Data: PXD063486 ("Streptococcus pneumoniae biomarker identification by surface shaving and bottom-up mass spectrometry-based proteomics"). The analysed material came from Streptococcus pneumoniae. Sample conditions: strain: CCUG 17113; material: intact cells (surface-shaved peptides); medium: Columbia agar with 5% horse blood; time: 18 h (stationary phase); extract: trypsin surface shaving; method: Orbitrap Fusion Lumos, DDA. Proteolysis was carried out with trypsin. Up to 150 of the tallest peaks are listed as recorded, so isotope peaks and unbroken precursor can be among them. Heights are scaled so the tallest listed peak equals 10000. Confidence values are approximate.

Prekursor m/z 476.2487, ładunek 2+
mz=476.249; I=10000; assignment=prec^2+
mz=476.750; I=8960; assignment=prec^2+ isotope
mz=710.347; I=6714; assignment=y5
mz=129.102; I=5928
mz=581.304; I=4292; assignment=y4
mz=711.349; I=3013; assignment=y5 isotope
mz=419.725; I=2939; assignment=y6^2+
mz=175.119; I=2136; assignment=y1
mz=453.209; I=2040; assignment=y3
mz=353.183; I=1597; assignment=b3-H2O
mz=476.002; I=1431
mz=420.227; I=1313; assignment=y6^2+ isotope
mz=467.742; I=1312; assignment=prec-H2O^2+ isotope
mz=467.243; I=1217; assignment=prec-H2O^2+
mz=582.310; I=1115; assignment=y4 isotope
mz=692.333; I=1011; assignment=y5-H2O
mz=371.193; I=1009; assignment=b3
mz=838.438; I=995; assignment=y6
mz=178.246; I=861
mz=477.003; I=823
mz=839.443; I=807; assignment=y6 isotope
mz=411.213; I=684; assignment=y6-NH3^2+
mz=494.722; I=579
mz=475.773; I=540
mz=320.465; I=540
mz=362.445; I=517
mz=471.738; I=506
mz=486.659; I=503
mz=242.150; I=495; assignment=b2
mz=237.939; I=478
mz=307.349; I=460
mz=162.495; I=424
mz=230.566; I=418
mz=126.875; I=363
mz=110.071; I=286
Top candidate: [Acetyl]-AKEKYDR
Certainty: almost certain
Precursor error: +0.7 ppm; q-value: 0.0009; Source protein: Elongation factor Tu (tuf, P64030); Taxon: Streptococcus pneumoniae; Neutral mass: 950.483 Da; Order not shown by the fragments: Y5-D6